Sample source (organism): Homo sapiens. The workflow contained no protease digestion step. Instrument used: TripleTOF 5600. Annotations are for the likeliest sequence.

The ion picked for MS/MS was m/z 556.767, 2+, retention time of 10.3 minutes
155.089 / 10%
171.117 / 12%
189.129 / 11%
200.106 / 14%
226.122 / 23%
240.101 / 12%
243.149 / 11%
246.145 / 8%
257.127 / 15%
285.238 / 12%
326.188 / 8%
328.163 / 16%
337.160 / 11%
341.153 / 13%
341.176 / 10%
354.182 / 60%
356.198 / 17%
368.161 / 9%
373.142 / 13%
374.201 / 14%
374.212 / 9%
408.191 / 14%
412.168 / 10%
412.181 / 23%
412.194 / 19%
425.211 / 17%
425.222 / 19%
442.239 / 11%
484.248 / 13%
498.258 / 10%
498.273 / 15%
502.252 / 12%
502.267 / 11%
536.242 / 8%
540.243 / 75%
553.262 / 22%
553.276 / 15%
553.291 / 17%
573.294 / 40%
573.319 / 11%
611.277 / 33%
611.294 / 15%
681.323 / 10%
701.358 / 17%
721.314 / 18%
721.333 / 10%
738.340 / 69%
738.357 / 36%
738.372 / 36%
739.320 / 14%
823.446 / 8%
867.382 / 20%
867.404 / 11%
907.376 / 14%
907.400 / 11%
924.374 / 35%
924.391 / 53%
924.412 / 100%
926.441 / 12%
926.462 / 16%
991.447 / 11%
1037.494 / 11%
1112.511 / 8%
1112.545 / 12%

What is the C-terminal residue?
G = glycine.

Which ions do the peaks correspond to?
m/z 189.129: y2
m/z 246.145: y3
m/z 374.201: y4
m/z 502.267: y5
m/z 573.294: y6
m/z 701.358: y7
m/z 926.462: y10
m/z 341.153: b4
m/z 412.181: b5
m/z 540.243: b6
m/z 611.277: b7
m/z 739.320: b8
m/z 867.404: b9
m/z 924.412: b10
m/z 1037.494: b11
m/z 356.198: y4-H2O
m/z 721.333: b8-H2O
m/z 907.400: b10-NH3
m/z 1112.545: precursor
m/z 226.122: internal PGA
m/z 257.127: internal GAQ
m/z 328.163: internal QAQ
m/z 354.182: internal PGAQ
m/z 425.211: internal PGAQA
m/z 553.276: internal PGAQAQ

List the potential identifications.
ADPGAQAQQGLG, probability 99%